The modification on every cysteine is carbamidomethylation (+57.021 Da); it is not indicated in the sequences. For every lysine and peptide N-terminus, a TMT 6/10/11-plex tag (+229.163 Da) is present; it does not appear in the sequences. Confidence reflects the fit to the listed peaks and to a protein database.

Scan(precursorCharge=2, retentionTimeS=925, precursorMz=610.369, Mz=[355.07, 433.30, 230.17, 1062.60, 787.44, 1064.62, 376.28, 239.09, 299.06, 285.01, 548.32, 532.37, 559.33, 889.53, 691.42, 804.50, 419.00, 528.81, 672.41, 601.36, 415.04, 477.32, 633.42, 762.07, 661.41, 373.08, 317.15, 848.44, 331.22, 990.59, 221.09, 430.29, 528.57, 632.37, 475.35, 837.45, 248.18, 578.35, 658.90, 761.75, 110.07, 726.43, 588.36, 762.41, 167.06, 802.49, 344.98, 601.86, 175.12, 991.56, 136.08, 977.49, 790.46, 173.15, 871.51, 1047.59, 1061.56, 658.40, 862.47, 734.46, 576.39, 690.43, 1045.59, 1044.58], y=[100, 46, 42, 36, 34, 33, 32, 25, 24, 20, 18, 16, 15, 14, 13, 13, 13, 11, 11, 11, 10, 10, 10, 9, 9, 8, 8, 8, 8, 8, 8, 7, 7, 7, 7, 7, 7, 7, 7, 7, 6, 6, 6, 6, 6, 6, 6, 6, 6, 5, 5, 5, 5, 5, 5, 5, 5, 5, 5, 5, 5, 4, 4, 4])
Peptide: TVELDGK
Confidence: 99%
Competing matches: none close
Mods: only the fixed ones | Calculated mass: 1218.7225 Da | Cleavages seen: 6 of 6 | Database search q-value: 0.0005 | Protein: GTP-binding protein YPTC1 (YPTC1, Q39571) | Location: 49-55
What each peak is: 230.17 -> intact tag | 331.22 -> b(1) | 376.28 -> y(1) | 430.29 -> b(2) | 433.30 -> y(2) | 548.32 -> y(3) | 559.33 -> b(3) | 601.36 -> parent-H2O++ | 601.86 -> parent-NH3++ | 661.41 -> y(4) | 672.41 -> b(4) | 787.44 -> b(5) | 790.46 -> y(5) | 871.51 -> y(6)-H2O | 889.53 -> y(6)

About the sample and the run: The sample was prepared from Chlamydomonas reinhardtii. Conditions of this sample: material: extracellular vesicles from culture medium. The sample was digested using trypsin. Mass spectrometer Orbitrap Fusion, fragmentation HCD.